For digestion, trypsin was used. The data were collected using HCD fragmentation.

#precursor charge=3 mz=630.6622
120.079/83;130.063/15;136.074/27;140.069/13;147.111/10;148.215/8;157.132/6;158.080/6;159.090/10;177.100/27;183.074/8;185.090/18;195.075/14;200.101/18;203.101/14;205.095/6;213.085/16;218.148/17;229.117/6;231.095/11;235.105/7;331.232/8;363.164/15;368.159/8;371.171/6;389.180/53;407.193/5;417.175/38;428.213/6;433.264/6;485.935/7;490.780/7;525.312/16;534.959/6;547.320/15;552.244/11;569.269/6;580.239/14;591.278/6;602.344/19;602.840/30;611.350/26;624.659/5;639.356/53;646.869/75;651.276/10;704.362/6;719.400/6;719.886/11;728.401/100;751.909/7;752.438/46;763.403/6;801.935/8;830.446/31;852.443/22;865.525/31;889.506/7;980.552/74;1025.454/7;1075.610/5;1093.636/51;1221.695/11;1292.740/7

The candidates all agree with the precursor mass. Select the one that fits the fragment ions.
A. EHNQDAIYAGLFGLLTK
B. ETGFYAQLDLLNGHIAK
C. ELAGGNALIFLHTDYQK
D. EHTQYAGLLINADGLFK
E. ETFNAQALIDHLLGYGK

B; ETGFYAQLDLLNGHIAK. Counting the matched b and y ions gives 1 for A, 21 for B, 3 for C, 2 for D and 3 for E.

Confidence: confident
Annotation: [(728.401, "y(13)²⁺"), (120.079, "imm(F)"), (646.869, "y(12)²⁺"), (980.552, "y(9)"), (639.356, "y(6)"), (1093.636, "y(10)"), (752.438, "y(7)"), (417.175, "b(4)-H2O"), (865.525, "y(8)"), (830.446, "y(15)²⁺"), (602.840, "y(11)-NH3²⁺"), (177.100, "GF-CO internal"), (136.074, "imm(Y)"), (611.350, "y(11)²⁺"), (602.344, "y(11)-H2O²⁺"), (200.101, "AQ internal"), (218.148, "y(2)"), (213.085, "b(2)-H2O"), (525.312, "y(5)"), (547.320, "y(10)²⁺"), (363.164, "YAQ internal"), (580.239, "b(5)-H2O"), (203.101, "a(2)"), (719.886, "y(13)-NH3²⁺"), (231.095, "b(2)"), (1221.695, "y(11)"), (651.276, "b(6)-H2O"), (147.111, "y(1)"), (368.159, "GFY internal"), (331.232, "y(3)"), (801.935, "y(14)²⁺"), (1025.454, "b(9)"), (1292.740, "y(12)"), (235.105, "YA internal"), (490.780, "y(9)²⁺"), (433.264, "y(8)²⁺"), (719.400, "y(13)-H2O²⁺"), (205.095, "GF internal"), (229.117, "LD internal"), (428.213, "AQLD internal"), (534.959, "y(14)³⁺"), (624.659, "prec-H2O³⁺")]